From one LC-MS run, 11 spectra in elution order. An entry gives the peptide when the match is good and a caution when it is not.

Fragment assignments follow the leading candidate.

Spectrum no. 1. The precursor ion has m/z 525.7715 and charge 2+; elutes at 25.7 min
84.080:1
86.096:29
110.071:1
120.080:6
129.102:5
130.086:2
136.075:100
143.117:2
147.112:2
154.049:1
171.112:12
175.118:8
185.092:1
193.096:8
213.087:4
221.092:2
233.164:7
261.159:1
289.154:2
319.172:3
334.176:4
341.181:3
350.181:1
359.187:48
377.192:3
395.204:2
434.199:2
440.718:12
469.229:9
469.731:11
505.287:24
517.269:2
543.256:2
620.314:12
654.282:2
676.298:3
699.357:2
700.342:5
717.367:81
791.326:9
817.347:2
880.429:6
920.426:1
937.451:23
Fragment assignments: 84.080 (immonium K-NH3), 86.096 (immonium L/I), 136.075 (immonium Y), 143.117 (a2), 171.112 (b2), 175.118 (y1), 185.092 (int(PD-CO)), 193.096 (int(GY-CO)), 213.087 (int(PD)), 221.092 (int(GY)), 334.176 (b3), 341.181 (int(PDK)), 350.181 (y5-H2O(2+)), 359.187 (y5(2+)), 377.192 (y2), 440.718 (y6(2+)), 469.229 (y7(2+)), 505.287 (y3), 543.256 (int(PDKW[+15.9949])), 620.314 (y4), 699.357 (y5-H2O), 700.342 (y5-NH3), 717.367 (y5), 880.429 (y6), 920.426 (y7-NH3), 937.451 (y7)
Candidates: {"IGYPDKW[+15.9949]R": 0.90}
PTMs: oxidation on W7

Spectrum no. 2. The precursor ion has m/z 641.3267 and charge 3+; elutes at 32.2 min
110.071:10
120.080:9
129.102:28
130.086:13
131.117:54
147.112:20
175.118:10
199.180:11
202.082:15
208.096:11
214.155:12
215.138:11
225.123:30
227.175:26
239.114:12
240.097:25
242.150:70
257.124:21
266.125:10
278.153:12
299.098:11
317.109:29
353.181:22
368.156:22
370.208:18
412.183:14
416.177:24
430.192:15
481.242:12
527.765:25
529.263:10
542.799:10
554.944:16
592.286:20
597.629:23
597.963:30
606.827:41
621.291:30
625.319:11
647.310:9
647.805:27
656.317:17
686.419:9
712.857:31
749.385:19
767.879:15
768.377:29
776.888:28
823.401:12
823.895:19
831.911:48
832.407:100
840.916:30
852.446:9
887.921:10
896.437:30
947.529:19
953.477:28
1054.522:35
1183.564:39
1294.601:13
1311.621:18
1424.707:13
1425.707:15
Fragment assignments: 120.080 (immonium F), 129.102 (y1-H2O), 130.086 (y1-NH3), 147.112 (y1), 214.155 (a2), 225.123 (b2-NH3), 242.150 (b2), 257.124 (int(QQ)), 278.153 (y2), 353.181 (b3-NH3), 370.208 (b3), 416.177 (int(QETG)), 481.242 (b4-NH3), 527.765 (y9(2+)), 592.286 (y10(2+)), 621.291 (y5), 647.310 (y11-H2O(2+)), 647.805 (y11-NH3(2+)), 656.317 (y11(2+)), 712.857 (y12(2+)), 749.385 (y6), 767.879 (y13-H2O(2+)), 768.377 (y13-NH3(2+)), 776.888 (y13(2+)), 831.911 (y14-H2O(2+)), 832.407 (y14-NH3(2+)), 840.916 (y14(2+)), 953.477 (y8), 1054.522 (y9), 1183.564 (y10), 1294.601 (y11-NH3), 1311.621 (y11), 1424.707 (y12), 1425.707 (y12 iso1)
Candidates: {"LQQQLQETGFKGE[+14.0157]E[+14.0157]MK": 0.90}
PTMs: methylation on E13 and methylation on E14

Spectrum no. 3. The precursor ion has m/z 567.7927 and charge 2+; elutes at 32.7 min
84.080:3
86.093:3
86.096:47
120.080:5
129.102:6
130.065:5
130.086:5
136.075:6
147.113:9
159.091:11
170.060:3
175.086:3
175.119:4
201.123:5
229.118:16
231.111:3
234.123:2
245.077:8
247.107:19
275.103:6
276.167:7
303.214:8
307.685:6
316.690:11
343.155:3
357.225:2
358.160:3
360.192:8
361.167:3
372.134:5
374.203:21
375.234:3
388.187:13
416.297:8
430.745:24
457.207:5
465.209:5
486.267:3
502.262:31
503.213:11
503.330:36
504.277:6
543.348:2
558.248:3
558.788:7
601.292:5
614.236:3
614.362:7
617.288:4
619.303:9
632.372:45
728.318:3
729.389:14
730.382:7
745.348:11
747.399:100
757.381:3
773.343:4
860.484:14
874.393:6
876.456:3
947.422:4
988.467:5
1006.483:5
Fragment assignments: 84.080 (immonium K-NH3), 86.096 (immonium L/I), 129.102 (y1-H2O), 130.086 (y1-NH3), 136.075 (immonium Y), 147.113 (y1), 201.123 (int(SL)), 229.118 (int(ID)), 245.077 (int(DE)), 247.107 (a2), 275.103 (b2), 303.214 (y2), 307.685 (y5-H2O(2+)), 316.690 (y5(2+)), 357.225 (int(SLR)), 358.160 (int(IDE)), 360.192 (a3), 374.203 (y6(2+)), 388.187 (b3), 416.297 (y3), 430.745 (y7(2+)), 486.267 (int(ESLR)), 503.213 (b4), 503.330 (y4), 558.788 (parent-H2O(2+)), 614.362 (y5-H2O), 632.372 (y5), 729.389 (y6-H2O), 747.399 (y6), 860.484 (y7), 988.467 (b8)
Candidates: {"[-18.0106]-EYIDESLRK": 0.75, "something else": 0.25}

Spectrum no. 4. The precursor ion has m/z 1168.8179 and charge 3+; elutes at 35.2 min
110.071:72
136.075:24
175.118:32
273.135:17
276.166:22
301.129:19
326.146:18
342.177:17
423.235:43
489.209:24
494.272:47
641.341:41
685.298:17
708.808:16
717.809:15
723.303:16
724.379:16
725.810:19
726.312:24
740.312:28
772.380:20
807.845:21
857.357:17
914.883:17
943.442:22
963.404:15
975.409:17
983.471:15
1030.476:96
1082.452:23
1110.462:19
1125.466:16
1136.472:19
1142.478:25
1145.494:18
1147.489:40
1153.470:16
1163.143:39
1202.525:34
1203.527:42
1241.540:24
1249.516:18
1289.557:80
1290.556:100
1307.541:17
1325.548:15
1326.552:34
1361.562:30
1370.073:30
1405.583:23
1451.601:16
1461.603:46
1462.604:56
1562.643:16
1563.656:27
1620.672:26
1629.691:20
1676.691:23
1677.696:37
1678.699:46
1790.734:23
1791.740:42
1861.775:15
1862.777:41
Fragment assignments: 110.071 (immonium H), 136.075 (immonium Y), 175.118 (y1), 273.135 (int(HY-CO)), 276.166 (y2), 301.129 (int(HY)), 326.146 (int(STH)), 342.177 (b4), 423.235 (y3), 489.209 (b5), 494.272 (y4), 641.341 (y5), 772.380 (y6), 857.357 (y16(2+)), 943.442 (y8), 1030.476 (y9), 1082.452 (y21(2+)), 1147.489 (parent-CH4SO(3+)), 1153.470 (b10), 1163.143 (parent-NH3(3+)), 1249.516 (y24-NH3(2+)), 1326.552 (y25(2+)), 1361.562 (y26-NH3(2+)), 1370.073 (y26(2+)), 1451.601 (y27(2+)), 1620.672 (b15), 1791.740 (b17)
Candidates: {"IGGNM[+15.9949]NYSHYSTHAANGGNGKSSDSGNMFAFTR and a calcium ion in place of two protons (+37.947 Da), position not fixed by the fragments": 0.90}
Protein match: SusC/RagA family protein (CTM62_06675, A0A2D3L772)

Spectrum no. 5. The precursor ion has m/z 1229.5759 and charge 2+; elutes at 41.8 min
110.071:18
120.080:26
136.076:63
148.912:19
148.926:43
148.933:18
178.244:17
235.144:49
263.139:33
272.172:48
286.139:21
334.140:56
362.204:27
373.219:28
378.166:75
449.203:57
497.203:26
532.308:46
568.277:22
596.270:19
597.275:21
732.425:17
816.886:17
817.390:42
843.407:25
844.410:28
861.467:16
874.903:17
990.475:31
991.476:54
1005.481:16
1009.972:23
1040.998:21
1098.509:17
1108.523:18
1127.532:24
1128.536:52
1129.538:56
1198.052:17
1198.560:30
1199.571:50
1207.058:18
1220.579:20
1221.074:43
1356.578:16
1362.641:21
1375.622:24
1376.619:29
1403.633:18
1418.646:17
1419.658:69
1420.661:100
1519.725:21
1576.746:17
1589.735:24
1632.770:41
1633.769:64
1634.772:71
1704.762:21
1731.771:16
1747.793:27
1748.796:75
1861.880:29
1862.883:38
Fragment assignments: none made
Candidates: no confident match

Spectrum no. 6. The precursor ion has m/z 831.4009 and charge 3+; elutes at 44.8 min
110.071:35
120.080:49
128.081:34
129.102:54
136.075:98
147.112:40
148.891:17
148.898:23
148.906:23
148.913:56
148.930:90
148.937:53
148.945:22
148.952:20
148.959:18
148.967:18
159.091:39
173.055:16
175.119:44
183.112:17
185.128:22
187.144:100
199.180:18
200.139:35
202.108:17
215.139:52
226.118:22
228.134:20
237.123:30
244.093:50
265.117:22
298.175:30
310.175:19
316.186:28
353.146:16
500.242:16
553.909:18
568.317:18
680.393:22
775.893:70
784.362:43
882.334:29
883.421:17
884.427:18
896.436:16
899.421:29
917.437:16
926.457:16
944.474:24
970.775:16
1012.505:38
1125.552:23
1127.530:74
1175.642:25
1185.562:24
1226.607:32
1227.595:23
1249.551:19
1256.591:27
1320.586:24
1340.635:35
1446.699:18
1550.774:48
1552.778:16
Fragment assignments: 110.071 (immonium H), 136.075 (immonium Y), 175.119 (y1), 187.144 (a2), 215.139 (b2), 298.175 (b3-H2O), 316.186 (b3), 568.317 (y4), 775.893 (y13(2+)), 899.421 (y7), 917.437 (y16-NH3(2+)), 1012.505 (y8), 1127.530 (y9), 1226.607 (y10), 1340.635 (y11), 1550.774 (y13)
Candidates: {"TLTYYGDQPLNVDLDSEHLE[+14.0157]R": 0.80, "something else": 0.20}

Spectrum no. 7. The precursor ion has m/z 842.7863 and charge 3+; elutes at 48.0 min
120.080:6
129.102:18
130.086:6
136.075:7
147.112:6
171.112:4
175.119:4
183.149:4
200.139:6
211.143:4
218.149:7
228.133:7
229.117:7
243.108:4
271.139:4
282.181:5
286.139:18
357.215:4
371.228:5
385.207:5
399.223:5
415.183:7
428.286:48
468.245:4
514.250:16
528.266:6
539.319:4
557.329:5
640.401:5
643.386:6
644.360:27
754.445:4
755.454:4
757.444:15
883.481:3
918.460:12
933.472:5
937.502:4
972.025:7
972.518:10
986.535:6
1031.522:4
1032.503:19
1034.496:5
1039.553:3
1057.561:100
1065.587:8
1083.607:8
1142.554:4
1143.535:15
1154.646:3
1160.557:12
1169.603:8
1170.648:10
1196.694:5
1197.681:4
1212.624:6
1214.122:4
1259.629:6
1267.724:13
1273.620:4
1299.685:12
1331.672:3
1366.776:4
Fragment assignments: 129.102 (y1-H2O), 130.086 (y1-NH3), 147.112 (y1), 200.139 (y2-H2O), 218.149 (y2), 271.139 (int(GVN)), 282.181 (int(PLA)), 371.228 (b3), 399.223 (int(EIGV)), 428.286 (y4), 539.319 (y5-H2O), 557.329 (y5), 640.401 (b6), 644.360 (y6), 754.445 (b7), 757.444 (y7), 1032.503 (y9), 1065.587 (b10-H2O), 1083.607 (b10), 1142.554 (y10-H2O), 1143.535 (y10-NH3), 1160.557 (y10), 1196.694 (b11), 1259.629 (y11), 1267.724 (b12)
Candidates: {"IKEIGVNLESLAVQN[+0.9840]C[+57.0215]ISEPLAK": 0.95}
PTMs: deamidation on N15 and carbamidomethylation on C16

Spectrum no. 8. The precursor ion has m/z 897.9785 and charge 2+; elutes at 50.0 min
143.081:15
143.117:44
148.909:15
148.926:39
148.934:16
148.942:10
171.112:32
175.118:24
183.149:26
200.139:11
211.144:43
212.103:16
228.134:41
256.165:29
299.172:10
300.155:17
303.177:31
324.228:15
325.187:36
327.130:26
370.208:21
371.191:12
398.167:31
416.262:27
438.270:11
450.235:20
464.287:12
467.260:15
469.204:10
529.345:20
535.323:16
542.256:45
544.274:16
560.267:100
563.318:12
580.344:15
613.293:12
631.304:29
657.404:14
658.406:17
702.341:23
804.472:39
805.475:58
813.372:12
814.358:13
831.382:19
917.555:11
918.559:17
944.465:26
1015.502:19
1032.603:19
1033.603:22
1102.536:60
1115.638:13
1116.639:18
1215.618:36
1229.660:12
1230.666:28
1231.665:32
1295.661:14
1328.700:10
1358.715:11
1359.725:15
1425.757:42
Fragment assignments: 143.081 (b2), 200.139 (y2-H2O), 256.165 (b3), 299.172 (int(ALN)), 324.228 (int(PII)), 325.187 (int(LNP)), 370.208 (b4), 438.270 (int(LNPI)), 450.235 (b5-NH3), 467.260 (b5), 542.256 (y5-H2O), 560.267 (y5), 563.318 (b6-NH3), 580.344 (b6), 613.293 (y6-H2O), 631.304 (y6), 702.341 (y7), 813.372 (y8-H2O), 814.358 (y8-NH3), 831.382 (y8), 944.465 (y9), 1015.502 (y10), 1102.536 (y11), 1215.618 (y12), 1328.700 (y13), 1425.757 (y14)
Candidates: {"AALNPIISAIEAAP[+15.9949]NDAK": 0.70, "something else": 0.30}

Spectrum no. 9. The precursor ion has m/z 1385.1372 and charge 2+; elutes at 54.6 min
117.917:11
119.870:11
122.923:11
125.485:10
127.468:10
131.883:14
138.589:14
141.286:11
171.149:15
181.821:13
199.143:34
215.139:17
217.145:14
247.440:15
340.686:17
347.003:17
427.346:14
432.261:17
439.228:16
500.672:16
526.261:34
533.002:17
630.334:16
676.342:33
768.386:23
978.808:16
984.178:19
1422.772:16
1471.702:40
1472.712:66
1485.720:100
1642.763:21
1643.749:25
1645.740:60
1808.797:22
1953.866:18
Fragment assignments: none made
Candidates: unassigned

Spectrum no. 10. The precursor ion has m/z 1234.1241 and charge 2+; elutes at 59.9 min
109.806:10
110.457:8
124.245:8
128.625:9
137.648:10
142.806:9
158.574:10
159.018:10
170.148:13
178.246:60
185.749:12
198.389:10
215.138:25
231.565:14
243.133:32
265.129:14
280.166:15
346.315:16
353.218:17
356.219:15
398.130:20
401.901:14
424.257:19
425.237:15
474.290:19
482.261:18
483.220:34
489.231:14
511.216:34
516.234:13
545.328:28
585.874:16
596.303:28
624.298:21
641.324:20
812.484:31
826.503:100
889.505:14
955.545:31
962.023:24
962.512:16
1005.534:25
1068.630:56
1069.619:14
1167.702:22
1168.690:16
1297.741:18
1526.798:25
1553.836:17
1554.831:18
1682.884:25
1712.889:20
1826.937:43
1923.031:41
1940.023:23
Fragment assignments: 215.138 (int(IE-CO)), 243.133 (int(IE)), 353.218 (int(PAIA)), 398.130 (b5-NH3), 424.257 (int(PAIAA)), 474.290 (y4), 511.216 (b6-NH3), 545.328 (y5), 624.298 (b7-NH3), 641.324 (b7), 826.503 (y8), 955.545 (y9), 1068.630 (y10), 1167.702 (y11), 1553.836 (y14), 1554.831 (y14 iso1), 1682.884 (y15), 1826.937 (y17), 1940.023 (y18)
Candidates: {"AGDNGLLGSEEQEVIEPAIAALE[+14.0157]K": 0.40, "something else": 0.60}

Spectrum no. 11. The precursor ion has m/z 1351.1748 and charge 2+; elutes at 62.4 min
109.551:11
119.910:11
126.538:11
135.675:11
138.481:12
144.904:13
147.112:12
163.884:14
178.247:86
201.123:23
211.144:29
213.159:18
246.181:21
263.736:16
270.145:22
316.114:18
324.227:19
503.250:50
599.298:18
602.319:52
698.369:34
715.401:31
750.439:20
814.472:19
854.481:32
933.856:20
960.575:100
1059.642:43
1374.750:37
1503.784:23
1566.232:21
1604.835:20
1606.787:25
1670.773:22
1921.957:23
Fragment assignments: 147.112 (y1), 201.123 (b2), 246.181 (y2), 270.145 (b3-H2O), 316.114 (int(GE[+14.0157]D)), 503.250 (int(PLYE)), 602.319 (int(PLYEV)), 698.369 (b7-H2O), 715.401 (int(PLYEVL)), 750.439 (y6), 960.575 (y8), 1059.642 (y9), 1374.750 (y12), 1503.784 (y13), 1604.835 (y14)
Candidates: {"VTSLSDISM[+15.9949]FTEGE[+14.0157]DVPLYEVLVK": 0.30, "VTSLSDISM[+15.9949]FTEGED[+14.0157]VPLYEVLVK": 0.10, "something else": 0.60}
Same sequence; the site is what is uncertain.

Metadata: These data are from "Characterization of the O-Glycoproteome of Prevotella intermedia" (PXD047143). In terms of species, the sample is from Prevotella intermedia ATCC 25611 = DSM 20706. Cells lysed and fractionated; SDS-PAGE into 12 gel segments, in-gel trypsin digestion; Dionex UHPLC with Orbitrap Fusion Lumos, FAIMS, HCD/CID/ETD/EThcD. Experimental condition: strain: ATCC 25611. The proteins underwent trypsin digestion. Instrument for these spectra: Orbitrap Fusion Lumos.